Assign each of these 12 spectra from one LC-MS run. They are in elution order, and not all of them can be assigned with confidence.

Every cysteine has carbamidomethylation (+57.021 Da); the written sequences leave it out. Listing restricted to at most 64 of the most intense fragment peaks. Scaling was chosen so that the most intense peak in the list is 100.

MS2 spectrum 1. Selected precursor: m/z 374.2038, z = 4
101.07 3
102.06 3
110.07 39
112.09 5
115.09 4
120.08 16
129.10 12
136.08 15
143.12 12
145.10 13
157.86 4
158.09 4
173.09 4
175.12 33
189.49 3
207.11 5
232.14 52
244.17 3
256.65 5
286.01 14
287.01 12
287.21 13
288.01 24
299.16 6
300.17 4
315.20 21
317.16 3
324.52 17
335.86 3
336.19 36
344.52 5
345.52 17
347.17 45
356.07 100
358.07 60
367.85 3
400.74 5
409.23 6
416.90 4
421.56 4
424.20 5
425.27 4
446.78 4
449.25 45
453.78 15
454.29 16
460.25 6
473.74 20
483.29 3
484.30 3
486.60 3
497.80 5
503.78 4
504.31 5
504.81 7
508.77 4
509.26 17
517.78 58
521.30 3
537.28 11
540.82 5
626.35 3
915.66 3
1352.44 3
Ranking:
* RVEQIRDHIN[Deamidated]GR [85%]
Mass error: +0.1 ppm
Explained intensity: 40%
Bonds covered: 5 of 11
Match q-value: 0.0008
Identified fragments:
101.07 3 imm Q
102.06 3 imm E
110.07 39 imm H
112.09 5 imm R-17
115.09 4 unknown
120.08 16 b2-17^2+
129.10 12 unknown
136.08 15 unknown
143.12 12 unknown
145.10 13 unknown
157.86 4 unknown
158.09 4 y1-17
173.09 4 unknown
175.12 33 y1
189.49 3 unknown
207.11 5 unknown
232.14 52 y2
244.17 3 unknown
256.65 5 unknown
286.01 14 unknown
287.01 12 unknown
287.21 13 unknown
288.01 24 unknown
299.16 6 y5^2+
300.17 4 unknown
315.20 21 unknown
317.16 3 unknown
324.52 17 unknown
335.86 3 unknown
336.19 36 unknown
344.52 5 unknown
345.52 17 b8^3+
347.17 45 y3
356.07 100 unknown
358.07 60 unknown
367.85 3 unknown
400.74 5 unknown
409.23 6 unknown
416.90 4 unknown
421.56 4 b10^3+
424.20 5 unknown
425.27 4 unknown
446.78 4 unknown
449.25 45 b7^2+
453.78 15 unknown
454.29 16 unknown
460.25 6 y4
473.74 20 unknown
483.29 3 unknown
484.30 3 unknown
486.60 3 unknown
497.80 5 unknown
503.78 4 unknown
504.31 5 unknown
504.81 7 unknown
508.77 4 b8-18^2+
509.26 17 b8-17^2+
517.78 58 b8^2+
521.30 3 unknown
537.28 11 unknown
540.82 5 unknown
626.35 3 unknown
915.66 3 unknown
1352.44 3 unknown

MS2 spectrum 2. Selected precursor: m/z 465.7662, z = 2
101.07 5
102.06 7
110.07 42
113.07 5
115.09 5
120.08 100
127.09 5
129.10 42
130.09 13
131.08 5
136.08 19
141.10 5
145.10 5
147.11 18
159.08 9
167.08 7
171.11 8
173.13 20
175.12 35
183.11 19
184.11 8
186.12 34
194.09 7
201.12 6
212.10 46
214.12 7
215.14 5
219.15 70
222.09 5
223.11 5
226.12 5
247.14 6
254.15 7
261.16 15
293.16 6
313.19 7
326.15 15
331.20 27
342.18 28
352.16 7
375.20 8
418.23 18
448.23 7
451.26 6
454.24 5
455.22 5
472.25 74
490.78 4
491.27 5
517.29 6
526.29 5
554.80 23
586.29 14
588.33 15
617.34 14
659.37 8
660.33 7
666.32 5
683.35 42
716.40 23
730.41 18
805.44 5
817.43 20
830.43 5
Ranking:
* LSAAAVSPSK [99%]
Mass error: -0.4 ppm
Explained intensity: 24%
Bonds covered: 8 of 9
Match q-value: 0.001
Cleavage: one end was not made by the enzyme
Identified fragments:
101.07 5 unknown
102.06 7 unknown
110.07 42 unknown
113.07 5 unknown
115.09 5 unknown
120.08 100 unknown
127.09 5 unknown
129.10 42 y1-18
130.09 13 y1-17
131.08 5 unknown
136.08 19 unknown
141.10 5 unknown
145.10 5 unknown
147.11 18 y1
159.08 9 unknown
167.08 7 unknown
171.11 8 unknown
173.13 20 a2
175.12 35 unknown
183.11 19 b2-18
184.11 8 unknown
186.12 34 unknown
194.09 7 unknown
201.12 6 b2
212.10 46 unknown
214.12 7 unknown
215.14 5 unknown
219.15 70 unknown
222.09 5 unknown
223.11 5 unknown
226.12 5 unknown
247.14 6 unknown
254.15 7 b3-18
261.16 15 unknown
293.16 6 unknown
313.19 7 y3-18
326.15 15 unknown
331.20 27 y3
342.18 28 unknown
352.16 7 unknown
375.20 8 unknown
418.23 18 y4
448.23 7 unknown
451.26 6 unknown
454.24 5 unknown
455.22 5 unknown
472.25 74 unknown
490.78 4 unknown
491.27 5 unknown
517.29 6 y5
526.29 5 unknown
554.80 23 unknown
586.29 14 unknown
588.33 15 y6
617.34 14 unknown
659.37 8 y7
660.33 7 unknown
666.32 5 unknown
683.35 42 unknown
716.40 23 unknown
730.41 18 y8
805.44 5 unknown
817.43 20 y9
830.43 5 unknown

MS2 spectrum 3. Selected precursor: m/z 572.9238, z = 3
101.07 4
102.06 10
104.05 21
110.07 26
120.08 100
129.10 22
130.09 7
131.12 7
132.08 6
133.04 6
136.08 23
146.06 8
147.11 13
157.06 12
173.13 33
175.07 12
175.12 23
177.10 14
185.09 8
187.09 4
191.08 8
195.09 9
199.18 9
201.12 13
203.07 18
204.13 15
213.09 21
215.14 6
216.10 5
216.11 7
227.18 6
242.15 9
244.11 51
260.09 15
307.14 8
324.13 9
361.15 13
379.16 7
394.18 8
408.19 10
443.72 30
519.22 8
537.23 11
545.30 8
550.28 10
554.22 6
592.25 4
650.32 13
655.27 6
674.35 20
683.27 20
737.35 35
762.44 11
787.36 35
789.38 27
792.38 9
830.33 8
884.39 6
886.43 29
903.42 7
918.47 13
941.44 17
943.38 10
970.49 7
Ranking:
* GHETEEFPDEEQLR with an M+1 precursor [99%]
Explained intensity: 35%
Bonds covered: 9 of 13
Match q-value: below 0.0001
Identified fragments:
101.07 4 imm Q
102.06 10 imm E
104.05 21 unknown
110.07 26 imm H
120.08 100 imm F
129.10 22 unknown
130.09 7 unknown
131.12 7 unknown
132.08 6 unknown
133.04 6 unknown
136.08 23 unknown
146.06 8 unknown
147.11 13 unknown
157.06 12 unknown
173.13 33 unknown
175.07 12 unknown
175.12 23 y1
177.10 14 unknown
185.09 8 unknown
187.09 4 unknown
191.08 8 unknown
195.09 9 b2
199.18 9 unknown
201.12 13 unknown
203.07 18 unknown
204.13 15 unknown
213.09 21 unknown
215.14 6 unknown
216.10 5 unknown
216.11 7 unknown
227.18 6 unknown
242.15 9 unknown
244.11 51 unknown
260.09 15 unknown
307.14 8 unknown
324.13 9 b3
361.15 13 unknown
379.16 7 unknown
394.18 8 unknown
408.19 10 unknown
443.72 30 y7^2+
519.22 8 unknown
537.23 11 unknown
545.30 8 y4
550.28 10 unknown
554.22 6 b5
592.25 4 unknown
650.32 13 unknown
655.27 6 a6
674.35 20 y5
683.27 20 b6
737.35 35 unknown
762.44 11 unknown
787.36 35 unknown
789.38 27 y6
792.38 9 unknown
830.33 8 b7
884.39 6 unknown
886.43 29 y7
903.42 7 unknown
918.47 13 unknown
941.44 17 unknown
943.38 10 unknown
970.49 7 unknown

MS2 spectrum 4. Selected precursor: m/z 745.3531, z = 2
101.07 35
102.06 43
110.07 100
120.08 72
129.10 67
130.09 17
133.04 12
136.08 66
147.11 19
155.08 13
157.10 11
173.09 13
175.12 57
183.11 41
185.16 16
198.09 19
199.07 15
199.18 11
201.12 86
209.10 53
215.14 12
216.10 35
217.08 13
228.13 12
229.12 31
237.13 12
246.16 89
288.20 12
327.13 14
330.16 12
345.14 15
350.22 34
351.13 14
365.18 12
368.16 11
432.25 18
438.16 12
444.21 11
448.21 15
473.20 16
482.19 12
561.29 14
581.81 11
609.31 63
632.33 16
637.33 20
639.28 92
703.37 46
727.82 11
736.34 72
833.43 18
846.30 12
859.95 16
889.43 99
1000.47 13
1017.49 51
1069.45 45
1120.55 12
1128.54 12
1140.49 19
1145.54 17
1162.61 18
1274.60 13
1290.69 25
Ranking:
* QSEQQGEAALSDAR [90%]
Mass error: +7.5 ppm
Explained intensity: 37%
Bonds covered: 10 of 13
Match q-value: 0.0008
Cleavage: one end was not made by the enzyme
Identified fragments:
101.07 35 a1
102.06 43 imm E
110.07 100 unknown
120.08 72 unknown
129.10 67 unknown
130.09 17 unknown
133.04 12 unknown
136.08 66 unknown
147.11 19 unknown
155.08 13 unknown
157.10 11 unknown
173.09 13 unknown
175.12 57 y1
183.11 41 unknown
185.16 16 unknown
198.09 19 b2-18
199.07 15 b2-17
199.18 11 unknown
201.12 86 unknown
209.10 53 unknown
215.14 12 unknown
216.10 35 b2
217.08 13 unknown
228.13 12 unknown
229.12 31 unknown
237.13 12 unknown
246.16 89 y2
288.20 12 unknown
327.13 14 b3-18
330.16 12 unknown
345.14 15 b3
350.22 34 unknown
351.13 14 unknown
365.18 12 unknown
368.16 11 unknown
432.25 18 unknown
438.16 12 unknown
444.21 11 unknown
448.21 15 y4
473.20 16 b4
482.19 12 unknown
561.29 14 y5
581.81 11 unknown
609.31 63 unknown
632.33 16 y6
637.33 20 unknown
639.28 92 unknown
703.37 46 y7
727.82 11 unknown
736.34 72 prec-18^2+
833.43 18 unknown
846.30 12 unknown
859.95 16 unknown
889.43 99 y9
1000.47 13 y10-17
1017.49 51 y10
1069.45 45 unknown
1120.55 12 unknown
1128.54 12 y11-17
1140.49 19 unknown
1145.54 17 y11
1162.61 18 unknown
1274.60 13 y12
1290.69 25 unknown

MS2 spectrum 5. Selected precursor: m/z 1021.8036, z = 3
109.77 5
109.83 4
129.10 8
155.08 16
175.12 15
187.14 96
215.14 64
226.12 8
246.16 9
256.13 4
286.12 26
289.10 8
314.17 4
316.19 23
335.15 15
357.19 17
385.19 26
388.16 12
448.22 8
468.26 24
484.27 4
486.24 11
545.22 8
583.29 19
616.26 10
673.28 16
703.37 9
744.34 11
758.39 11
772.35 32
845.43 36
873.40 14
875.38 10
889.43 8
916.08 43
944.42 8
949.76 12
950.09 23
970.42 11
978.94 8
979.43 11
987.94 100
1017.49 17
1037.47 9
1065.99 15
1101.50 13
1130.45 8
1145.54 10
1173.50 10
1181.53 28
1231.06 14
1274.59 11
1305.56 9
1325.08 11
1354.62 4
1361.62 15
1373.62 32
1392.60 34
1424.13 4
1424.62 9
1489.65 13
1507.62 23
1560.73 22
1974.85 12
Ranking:
* TITPGMVCAGVPQGGKDSCQGDSGGPLVCR with an M+2 precursor [99%]
Explained intensity: 77%
Bonds covered: 19 of 29
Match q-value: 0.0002
Identified fragments:
109.77 5 unknown
109.83 4 unknown
129.10 8 unknown
155.08 16 PG internal
175.12 15 y1
187.14 96 a2
215.14 64 b2
226.12 8 PQ internal
246.16 9 unknown
256.13 4 TPG internal
286.12 26 PGM internal
289.10 8 CQ internal
314.17 4 y5-17^2+
316.19 23 b3
335.15 15 y2
357.19 17 unknown
385.19 26 PGMV internal
388.16 12 VCAG internal
448.22 8 unknown
468.26 24 PQGGK internal
484.27 4 unknown
486.24 11 unknown
545.22 8 PGMVC internal
583.29 19 b6-18
616.26 10 PGMVCA internal
673.28 16 unknown
703.37 9 unknown
744.34 11 unknown
758.39 11 y7
772.35 32 unknown
845.43 36 y8
873.40 14 unknown
875.38 10 y17^2+
889.43 8 unknown
916.08 43 y27^3+
944.42 8 unknown
949.76 12 y28^3+
950.09 23 y28^3+ isotope
970.42 11 unknown
978.94 8 y19-18^2+
979.43 11 y19-17^2+
987.94 100 y19^2+
1017.49 17 y10
1037.47 9 y20^2+
1065.99 15 y21^2+
1101.50 13 y22^2+
1130.45 8 unknown
1145.54 10 y11
1173.50 10 unknown
1181.53 28 y23^2+
1231.06 14 y24^2+
1274.59 11 unknown
1305.56 9 y12
1325.08 11 y26^2+
1354.62 4 unknown
1361.62 15 unknown
1373.62 32 y27^2+
1392.60 34 y13
1424.13 4 y28^2+
1424.62 9 y28^2+ isotope
1489.65 13 unknown
1507.62 23 y14
1560.73 22 unknown
1974.85 12 y19

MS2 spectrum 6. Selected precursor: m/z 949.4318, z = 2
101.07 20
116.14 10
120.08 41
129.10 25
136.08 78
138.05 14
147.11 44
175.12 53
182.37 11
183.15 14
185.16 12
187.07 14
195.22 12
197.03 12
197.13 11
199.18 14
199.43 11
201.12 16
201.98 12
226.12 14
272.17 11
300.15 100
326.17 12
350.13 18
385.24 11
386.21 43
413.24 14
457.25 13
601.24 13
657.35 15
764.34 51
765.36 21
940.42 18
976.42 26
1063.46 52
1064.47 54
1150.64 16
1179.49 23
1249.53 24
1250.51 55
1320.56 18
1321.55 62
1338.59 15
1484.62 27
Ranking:
* ADLLYAADSPDFCAPNR with an M+2 precursor [99%]
Explained intensity: 52%
Bonds covered: 11 of 16
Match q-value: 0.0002
Identified fragments:
101.07 20 unknown
116.14 10 unknown
120.08 41 imm F
129.10 25 unknown
136.08 78 imm Y
138.05 14 unknown
147.11 44 unknown
175.12 53 y1
182.37 11 unknown
183.15 14 unknown
185.16 12 unknown
187.07 14 b2
195.22 12 unknown
197.03 12 unknown
197.13 11 unknown
199.18 14 unknown
199.43 11 unknown
201.12 16 unknown
201.98 12 unknown
226.12 14 unknown
272.17 11 unknown
300.15 100 b3
326.17 12 unknown
350.13 18 unknown
385.24 11 a4
386.21 43 y3
413.24 14 b4
457.25 13 y4
601.24 13 unknown
657.35 15 unknown
764.34 51 y6
765.36 21 unknown
940.42 18 unknown
976.42 26 y8
1063.46 52 y9
1064.47 54 unknown
1150.64 16 unknown
1179.49 23 unknown
1249.53 24 y11
1250.51 55 unknown
1320.56 18 y12
1321.55 62 y12 isotope
1338.59 15 unknown
1484.62 27 unknown

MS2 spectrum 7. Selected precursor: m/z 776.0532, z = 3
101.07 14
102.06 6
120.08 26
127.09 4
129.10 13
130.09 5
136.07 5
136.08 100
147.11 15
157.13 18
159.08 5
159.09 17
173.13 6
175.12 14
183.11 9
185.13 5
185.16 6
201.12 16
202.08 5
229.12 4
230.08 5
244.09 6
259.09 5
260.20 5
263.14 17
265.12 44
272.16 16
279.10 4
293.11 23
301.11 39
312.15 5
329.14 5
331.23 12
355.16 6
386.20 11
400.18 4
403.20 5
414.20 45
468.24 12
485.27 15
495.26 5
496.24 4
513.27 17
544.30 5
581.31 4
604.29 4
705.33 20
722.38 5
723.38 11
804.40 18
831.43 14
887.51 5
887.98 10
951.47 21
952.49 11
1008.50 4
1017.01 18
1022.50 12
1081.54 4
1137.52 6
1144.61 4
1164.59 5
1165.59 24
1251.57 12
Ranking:
* YEEELSLRPCVENEFVALK with an M+1 precursor [90%]
Explained intensity: 38%
Bonds covered: 8 of 18
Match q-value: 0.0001
Identified fragments:
101.07 14 unknown
102.06 6 imm E
120.08 26 imm F
127.09 4 unknown
129.10 13 y1-18
130.09 5 y1-17
136.07 5 unknown
136.08 100 imm Y
147.11 15 y1
157.13 18 unknown
159.08 5 unknown
159.09 17 unknown
173.13 6 unknown
175.12 14 unknown
183.11 9 unknown
185.13 5 unknown
185.16 6 unknown
201.12 16 unknown
202.08 5 unknown
229.12 4 unknown
230.08 5 unknown
244.09 6 unknown
259.09 5 unknown
260.20 5 y2
263.14 17 unknown
265.12 44 a2
272.16 16 unknown
279.10 4 unknown
293.11 23 b2
301.11 39 unknown
312.15 5 unknown
329.14 5 unknown
331.23 12 y3
355.16 6 unknown
386.20 11 unknown
400.18 4 unknown
403.20 5 unknown
414.20 45 unknown
468.24 12 unknown
485.27 15 unknown
495.26 5 unknown
496.24 4 unknown
513.27 17 unknown
544.30 5 unknown
581.31 4 unknown
604.29 4 unknown
705.33 20 unknown
722.38 5 y12-18^2+
723.38 11 unknown
804.40 18 unknown
831.43 14 y14^2+
887.51 5 unknown
887.98 10 y15^2+
951.47 21 unknown
952.49 11 y16^2+
1008.50 4 y17-17^2+
1017.01 18 y17^2+
1022.50 12 unknown
1081.54 4 y18^2+
1137.52 6 unknown
1144.61 4 unknown
1164.59 5 unknown
1165.59 24 unknown
1251.57 12 unknown

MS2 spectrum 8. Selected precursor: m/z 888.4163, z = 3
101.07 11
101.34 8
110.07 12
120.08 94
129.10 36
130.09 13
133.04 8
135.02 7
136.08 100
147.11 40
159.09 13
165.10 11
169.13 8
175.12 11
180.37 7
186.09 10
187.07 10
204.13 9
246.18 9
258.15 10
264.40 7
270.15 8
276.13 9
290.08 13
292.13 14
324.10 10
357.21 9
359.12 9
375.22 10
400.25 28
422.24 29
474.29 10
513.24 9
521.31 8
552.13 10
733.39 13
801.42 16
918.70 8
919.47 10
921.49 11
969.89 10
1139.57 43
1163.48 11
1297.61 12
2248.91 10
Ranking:
* ADDGLYQCTVANNVGYSVCVVEVK with an M+3 precursor [60%]
* ADDGLYQCTVAN[Deamidated]NVGYSVCVVEVK with an M+2 precursor [10%]
* ADDGLYQCTVANN[Deamidated]VGYSVCVVEVK with an M+2 precursor [10%]
A deamidated peptide is hard to tell from a heavier isotope of the unmodified one.
Identified fragments, taking the likeliest candidate:
101.07 11 imm Q
101.34 8 unknown
110.07 12 unknown
120.08 94 unknown
129.10 36 y1-18
130.09 13 y1-17
133.04 8 imm C(cam)
135.02 7 unknown
136.08 100 imm Y
147.11 40 y1
159.09 13 unknown
165.10 11 unknown
169.13 8 unknown
175.12 11 unknown
180.37 7 unknown
186.09 10 unknown
187.07 10 b2
204.13 9 unknown
246.18 9 y2
258.15 10 unknown
264.40 7 unknown
270.15 8 unknown
276.13 9 unknown
290.08 13 unknown
292.13 14 unknown
324.10 10 unknown
357.21 9 y3-18
359.12 9 b4
375.22 10 y3
400.25 28 unknown
422.24 29 unknown
474.29 10 y4
513.24 9 unknown
521.31 8 unknown
552.13 10 unknown
733.39 13 y6
801.42 16 unknown
918.70 8 unknown
919.47 10 unknown
921.49 11 unknown
969.89 10 unknown
1139.57 43 y10
1163.48 11 unknown
1297.61 12 unknown
2248.91 10 unknown

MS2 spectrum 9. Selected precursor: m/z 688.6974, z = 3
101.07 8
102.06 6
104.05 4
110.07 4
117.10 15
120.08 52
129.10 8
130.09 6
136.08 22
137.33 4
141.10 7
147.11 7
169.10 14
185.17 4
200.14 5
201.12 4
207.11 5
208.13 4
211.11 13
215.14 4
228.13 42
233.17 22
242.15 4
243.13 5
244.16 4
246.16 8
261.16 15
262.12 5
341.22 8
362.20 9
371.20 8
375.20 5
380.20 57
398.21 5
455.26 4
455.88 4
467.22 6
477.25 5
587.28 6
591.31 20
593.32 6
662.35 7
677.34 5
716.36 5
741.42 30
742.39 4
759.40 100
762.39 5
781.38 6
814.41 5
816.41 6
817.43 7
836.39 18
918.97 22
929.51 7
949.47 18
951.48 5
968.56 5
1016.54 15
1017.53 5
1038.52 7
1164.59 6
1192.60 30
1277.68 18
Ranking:
* VQLNLMDLVSGIPATQSQK with a sodium ion in place of a proton (+21.982 Da) (unlocalised) [90%]
Identified fragments:
101.07 8 imm Q
102.06 6 unknown
104.05 4 imm M
110.07 4 unknown
117.10 15 unknown
120.08 52 unknown
129.10 8 y1-18
130.09 6 y1-17
136.08 22 unknown
137.33 4 unknown
141.10 7 PA-28 internal
147.11 7 y1
169.10 14 PA internal
185.17 4 unknown
200.14 5 a2
201.12 4 unknown
207.11 5 unknown
208.13 4 unknown
211.11 13 b2-17
215.14 4 unknown
228.13 42 b2
233.17 22 unknown
242.15 4 QL internal
243.13 5 unknown
244.16 4 unknown
246.16 8 unknown
261.16 15 unknown
262.12 5 unknown
341.22 8 b3
362.20 9 y3
371.20 8 y7-18^2+
375.20 5 unknown
380.20 57 y7^2+
398.21 5 PATQ internal
455.26 4 b4
455.88 4 unknown
467.22 6 unknown
477.25 5 unknown
587.28 6 unknown
591.31 20 y5
593.32 6 unknown
662.35 7 y6
677.34 5 unknown
716.36 5 unknown
741.42 30 unknown
742.39 4 unknown
759.40 100 y7
762.39 5 unknown
781.38 6 unknown
814.41 5 unknown
816.41 6 unknown
817.43 7 unknown
836.39 18 b7
918.97 22 y17^2+
929.51 7 y9
949.47 18 b8
951.48 5 unknown
968.56 5 unknown
1016.54 15 y10
1017.53 5 unknown
1038.52 7 unknown
1164.59 6 unknown
1192.60 30 b11
1277.68 18 unknown

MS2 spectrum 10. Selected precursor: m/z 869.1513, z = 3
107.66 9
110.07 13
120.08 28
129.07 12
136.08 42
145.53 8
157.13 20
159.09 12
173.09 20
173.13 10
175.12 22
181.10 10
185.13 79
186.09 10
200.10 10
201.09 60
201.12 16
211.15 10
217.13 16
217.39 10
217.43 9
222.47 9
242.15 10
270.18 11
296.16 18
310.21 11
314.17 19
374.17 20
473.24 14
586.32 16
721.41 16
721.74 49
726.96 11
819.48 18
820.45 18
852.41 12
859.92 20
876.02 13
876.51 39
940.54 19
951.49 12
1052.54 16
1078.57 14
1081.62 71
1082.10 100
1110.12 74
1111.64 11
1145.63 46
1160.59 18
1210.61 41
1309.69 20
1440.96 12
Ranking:
* EALAGPGQELADRPPIAIFQLIQR with an M+2 precursor [90%]
Explained intensity: 35%
Bonds covered: 8 of 23
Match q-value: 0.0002
Identified fragments:
107.66 9 unknown
110.07 13 unknown
120.08 28 imm F
129.07 12 unknown
136.08 42 unknown
145.53 8 unknown
157.13 20 unknown
159.09 12 unknown
173.09 20 a2
173.13 10 unknown
175.12 22 y1
181.10 10 unknown
185.13 79 unknown
186.09 10 unknown
200.10 10 unknown
201.09 60 b2
201.12 16 unknown
211.15 10 unknown
217.13 16 unknown
217.39 10 unknown
217.43 9 unknown
222.47 9 unknown
242.15 10 LAG internal
270.18 11 unknown
296.16 18 b3-18
310.21 11 unknown
314.17 19 b3
374.17 20 unknown
473.24 14 unknown
586.32 16 unknown
721.41 16 unknown
721.74 49 unknown
726.96 11 unknown
819.48 18 y14^2+
820.45 18 unknown
852.41 12 unknown
859.92 20 unknown
876.02 13 y15^2+
876.51 39 unknown
940.54 19 y16^2+
951.49 12 unknown
1052.54 16 unknown
1078.57 14 unknown
1081.62 71 y19^2+
1082.10 100 unknown
1110.12 74 y20^2+
1111.64 11 unknown
1145.63 46 y21^2+
1160.59 18 unknown
1210.61 41 unknown
1309.69 20 unknown
1440.96 12 unknown

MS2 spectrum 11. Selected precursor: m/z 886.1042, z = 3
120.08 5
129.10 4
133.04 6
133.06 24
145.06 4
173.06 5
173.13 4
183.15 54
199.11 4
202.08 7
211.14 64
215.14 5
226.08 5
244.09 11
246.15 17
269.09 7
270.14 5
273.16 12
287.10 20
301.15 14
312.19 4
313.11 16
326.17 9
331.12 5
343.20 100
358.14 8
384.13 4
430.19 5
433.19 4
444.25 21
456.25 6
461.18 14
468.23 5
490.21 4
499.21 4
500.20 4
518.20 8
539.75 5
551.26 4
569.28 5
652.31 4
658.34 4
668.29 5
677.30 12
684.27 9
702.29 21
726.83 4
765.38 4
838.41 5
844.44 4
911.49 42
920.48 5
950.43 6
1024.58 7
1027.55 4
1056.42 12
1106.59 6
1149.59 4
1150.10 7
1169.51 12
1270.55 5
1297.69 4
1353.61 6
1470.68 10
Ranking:
* SGGVCGPSPPCITTVSVNESLLTPLN [99%]
Mass error: +0.9 ppm
Explained intensity: 71%
Bonds covered: 14 of 25
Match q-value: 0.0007
Cleavage: one end was not made by the enzyme
Identified fragments:
120.08 5 unknown
129.10 4 unknown
133.04 6 imm C(cam)
133.06 24 y1
145.06 4 b2
173.06 5 unknown
173.13 4 unknown
183.15 54 PL-28 internal
199.11 4 TP internal
202.08 7 b3
211.14 64 PL internal
215.14 5 IT internal
226.08 5 NE-18 internal
244.09 11 NE internal
246.15 17 y2
269.09 7 unknown
270.14 5 unknown
273.16 12 a4
287.10 20 unknown
301.15 14 b4
312.19 4 LTP internal
313.11 16 NES-18 internal
326.17 9 y3-17
331.12 5 NES internal
343.20 100 y3
358.14 8 unknown
384.13 4 unknown
430.19 5 SVNE internal
433.19 4 a5
444.25 21 y4
456.25 6 unknown
461.18 14 b5
468.23 5 PPCI internal
490.21 4 a6
499.21 4 unknown
500.20 4 b6-18
518.20 8 b6
539.75 5 unknown
551.26 4 unknown
569.28 5 PPCIT internal
652.31 4 PSPPCI internal
658.34 4 unknown
668.29 5 unknown
677.30 12 unknown
684.27 9 b8-18
702.29 21 b8
726.83 4 unknown
765.38 4 unknown
838.41 5 unknown
844.44 4 unknown
911.49 42 unknown
920.48 5 unknown
950.43 6 unknown
1024.58 7 unknown
1027.55 4 unknown
1056.42 12 b11
1106.59 6 unknown
1149.59 4 unknown
1150.10 7 unknown
1169.51 12 b12
1270.55 5 b13
1297.69 4 unknown
1353.61 6 unknown
1470.68 10 b15

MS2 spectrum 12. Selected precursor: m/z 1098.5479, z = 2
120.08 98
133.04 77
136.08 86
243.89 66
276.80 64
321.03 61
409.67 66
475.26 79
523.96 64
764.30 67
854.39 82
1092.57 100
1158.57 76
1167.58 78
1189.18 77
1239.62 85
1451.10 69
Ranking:
* VDAENRLQTMKEELDFQK with an M+2 precursor [25%]
Identified fragments:
120.08 98 imm F
133.04 77 unknown
136.08 86 unknown
243.89 66 unknown
276.80 64 unknown
321.03 61 unknown
409.67 66 unknown
475.26 79 unknown
523.96 64 unknown
764.30 67 unknown
854.39 82 unknown
1092.57 100 unknown
1158.57 76 b10
1167.58 78 y9
1189.18 77 unknown
1239.62 85 unknown
1451.10 69 unknown

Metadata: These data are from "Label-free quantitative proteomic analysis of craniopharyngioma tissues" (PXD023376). Sample: Homo sapiens. Frozen tumor tissue digested with trypsin; label-free nanoLC-MS/MS on Ultimate 3000 RSLC with EASY-Spray C18 50 cm column coupled to Q Exactive Plus, data-dependent top-15 HCD acquisition. Sample details: material: tumor tissue; clinical group: adamantinomatous craniopharyngioma. Digestion was done with trypsin. Instrument and fragmentation method: Q Exactive Plus, HCD.